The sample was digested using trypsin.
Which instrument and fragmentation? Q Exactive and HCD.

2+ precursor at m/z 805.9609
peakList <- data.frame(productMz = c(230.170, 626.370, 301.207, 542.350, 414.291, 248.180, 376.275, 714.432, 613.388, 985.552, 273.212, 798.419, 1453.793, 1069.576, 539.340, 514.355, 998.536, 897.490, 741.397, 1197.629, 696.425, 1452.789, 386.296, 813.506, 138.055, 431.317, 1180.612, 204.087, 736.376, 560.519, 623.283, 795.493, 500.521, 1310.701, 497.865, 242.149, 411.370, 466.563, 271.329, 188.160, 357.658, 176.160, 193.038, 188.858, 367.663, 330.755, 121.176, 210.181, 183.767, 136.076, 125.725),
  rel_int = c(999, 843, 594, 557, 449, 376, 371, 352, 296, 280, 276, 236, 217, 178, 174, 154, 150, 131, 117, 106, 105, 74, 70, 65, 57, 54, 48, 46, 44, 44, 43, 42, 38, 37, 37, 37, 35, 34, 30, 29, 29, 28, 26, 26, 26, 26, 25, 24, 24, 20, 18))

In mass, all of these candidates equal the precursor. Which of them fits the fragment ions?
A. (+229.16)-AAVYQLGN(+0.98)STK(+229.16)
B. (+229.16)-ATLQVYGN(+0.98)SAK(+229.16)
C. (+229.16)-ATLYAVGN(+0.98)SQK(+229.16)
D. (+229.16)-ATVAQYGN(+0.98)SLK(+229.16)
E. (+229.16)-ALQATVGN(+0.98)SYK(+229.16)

The answer is E. Matches (b and y ions) = 3 for A, 3 for B, 3 for C, 3 for D and 16 for E.

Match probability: 99%
Explained peaks: 136.076 = immonium Y, 230.170 = tag ion, 242.149 = int. LQ, 273.212 = a1, 301.207 = b1, 376.275 = y1, 386.296 = a2, 414.291 = b2, 514.355 = a3, 539.340 = y2, 542.350 = b3, 613.388 = b4, 626.370 = y3, 696.425 = b5-18, 714.432 = b5, 741.397 = y4, 795.493 = b6-18, 798.419 = y5, 813.506 = b6, 897.490 = y6, 985.552 = b8, 998.536 = y7, 1069.576 = y8, 1180.612 = y9-17, 1197.629 = y9